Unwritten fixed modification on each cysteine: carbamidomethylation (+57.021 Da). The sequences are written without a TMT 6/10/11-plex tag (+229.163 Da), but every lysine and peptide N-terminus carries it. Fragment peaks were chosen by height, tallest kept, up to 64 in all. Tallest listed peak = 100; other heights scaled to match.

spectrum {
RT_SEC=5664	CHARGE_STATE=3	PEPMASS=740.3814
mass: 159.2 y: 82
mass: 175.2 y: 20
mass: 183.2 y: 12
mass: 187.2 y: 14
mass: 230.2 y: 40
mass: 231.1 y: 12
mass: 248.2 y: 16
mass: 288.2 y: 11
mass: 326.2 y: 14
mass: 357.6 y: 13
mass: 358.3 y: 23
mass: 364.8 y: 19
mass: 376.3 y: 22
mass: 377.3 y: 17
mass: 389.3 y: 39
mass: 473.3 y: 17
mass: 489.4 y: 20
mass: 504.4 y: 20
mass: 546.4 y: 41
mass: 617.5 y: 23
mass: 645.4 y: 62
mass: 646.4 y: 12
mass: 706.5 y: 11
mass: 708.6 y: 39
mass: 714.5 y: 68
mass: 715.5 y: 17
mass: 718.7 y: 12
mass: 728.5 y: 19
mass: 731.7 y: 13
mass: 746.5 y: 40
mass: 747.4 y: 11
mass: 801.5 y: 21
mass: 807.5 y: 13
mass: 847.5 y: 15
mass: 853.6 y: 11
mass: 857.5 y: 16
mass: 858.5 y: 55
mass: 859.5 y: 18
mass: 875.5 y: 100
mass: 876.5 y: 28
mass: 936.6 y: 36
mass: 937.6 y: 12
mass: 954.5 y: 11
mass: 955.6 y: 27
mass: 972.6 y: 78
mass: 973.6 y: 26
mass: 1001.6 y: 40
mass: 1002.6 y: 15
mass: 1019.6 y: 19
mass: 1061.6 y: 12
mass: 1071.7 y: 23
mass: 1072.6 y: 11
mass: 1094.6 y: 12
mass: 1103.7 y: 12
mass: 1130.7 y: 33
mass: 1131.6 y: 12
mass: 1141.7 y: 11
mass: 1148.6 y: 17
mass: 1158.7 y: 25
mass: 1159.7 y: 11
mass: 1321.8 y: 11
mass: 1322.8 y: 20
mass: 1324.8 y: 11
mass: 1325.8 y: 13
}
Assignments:
875.5: b6
159.2: W immonium
972.6: y9
714.5: y6
645.4: b4
858.5: y8
546.4: b3
746.5: b5
389.3: y3
1130.7: b8-H2O
876.5: b6 M+1
955.6: y9-NH3
973.6: y9 M+1
1158.7: y11
358.3: b1
617.5: y5
1071.7: y10
801.5: y7
489.4: b2
175.2: y1
504.4: y4
728.5: b5-H2O or y13-H2O^2
859.5: y8 M+1
715.5: y6 M+1
1148.6: b8
847.5: a6
646.4: b4 M+1
1061.6: b7
1072.6: y10 M+1
1141.7: y11-NH3
747.4: b5 M+1
1159.7: y11 M+1
288.2: y2
Likeliest peptide: QMGVTEWSVNGSPIDTLR 99%
Mods: only the fixed ones | Calculated monoisotopic mass: 2218.1255 Da | Mass error: -1.4 ppm | Share of listed intensity explained: 66% | Bonds covered: 17 of 17 | Order taken from the database: none

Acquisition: organism=Homo sapiens. The proteins had been digested by trypsin. Instrument: Orbitrap Fusion, HCD. The fragment scans are low resolution (about ±0.5 m/z).